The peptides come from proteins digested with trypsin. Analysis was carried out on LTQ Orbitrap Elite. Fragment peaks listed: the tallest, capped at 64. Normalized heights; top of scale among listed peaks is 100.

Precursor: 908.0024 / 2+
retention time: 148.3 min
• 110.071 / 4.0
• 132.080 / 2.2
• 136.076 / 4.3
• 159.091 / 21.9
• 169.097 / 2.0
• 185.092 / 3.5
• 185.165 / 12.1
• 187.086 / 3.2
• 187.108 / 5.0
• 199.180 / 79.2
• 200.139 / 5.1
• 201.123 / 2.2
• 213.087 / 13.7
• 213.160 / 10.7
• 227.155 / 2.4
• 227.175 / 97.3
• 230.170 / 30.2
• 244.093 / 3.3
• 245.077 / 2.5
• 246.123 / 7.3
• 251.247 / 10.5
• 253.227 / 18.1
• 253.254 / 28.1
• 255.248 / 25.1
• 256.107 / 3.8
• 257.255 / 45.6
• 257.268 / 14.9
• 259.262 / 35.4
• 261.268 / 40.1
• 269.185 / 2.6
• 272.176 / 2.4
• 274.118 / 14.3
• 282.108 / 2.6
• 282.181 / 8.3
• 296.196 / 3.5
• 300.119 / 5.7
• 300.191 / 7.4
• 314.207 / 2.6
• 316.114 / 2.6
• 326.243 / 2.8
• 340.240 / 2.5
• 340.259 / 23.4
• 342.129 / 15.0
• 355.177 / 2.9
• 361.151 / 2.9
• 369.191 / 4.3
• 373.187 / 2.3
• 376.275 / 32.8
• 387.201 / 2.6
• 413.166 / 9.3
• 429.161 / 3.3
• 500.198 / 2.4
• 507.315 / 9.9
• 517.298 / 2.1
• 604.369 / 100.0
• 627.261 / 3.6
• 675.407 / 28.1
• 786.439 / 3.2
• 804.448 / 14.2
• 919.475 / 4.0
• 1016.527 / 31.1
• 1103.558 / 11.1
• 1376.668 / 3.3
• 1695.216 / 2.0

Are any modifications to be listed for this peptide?
Yes. Modification entry: a TMT 6/10/11-plex tag on K14.

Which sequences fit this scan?
IILVSWSPDEAPMK(+229.16)
Assignment confidence: 0.99
Also possible: nothing close

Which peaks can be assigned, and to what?
| m/z | ion |
|---|---|
| 159.091 | imm. W |
| 169.097 | int. AP |
| 185.092 | int. SP |
| 185.165 | int. LV-CO |
| 187.108 | int. VS |
| 199.180 | a2+ |
| 213.087 | int. PD |
| 213.160 | int. LV |
| 227.175 | b2+ |
| 230.170 | tag ion |
| 245.077 | int. DE |
| 246.123 | int. SW-CO |
| 256.107 | int. SW-H2O |
| 274.118 | int. SW |
| 282.108 | int. SPD-H2O |
| 282.181 | int. LVS-H2O |
| 300.119 | int. SPD |
| 300.191 | int. LVS |
| 316.114 | int. DEA |
| 326.243 | int. ILV |
| 340.259 | b3+ |
| 342.129 | int. PDE |
| 355.177 | int. VSW-H2O |
| 361.151 | int. SWS |
| 373.187 | int. VSW |
| 376.275 | y1+ |
| 413.166 | int. PDEA |
| 429.161 | int. SPDE |
| 507.315 | y2+ |
| 604.369 | y3+ |
| 675.407 | y4+ |
| 786.439 | y5-H2O+ |
| 804.448 | y5+ |
| 919.475 | y6+ |
| 1016.527 | y7+ |
| 1103.558 | y8+ |
| 1376.668 | y10+ |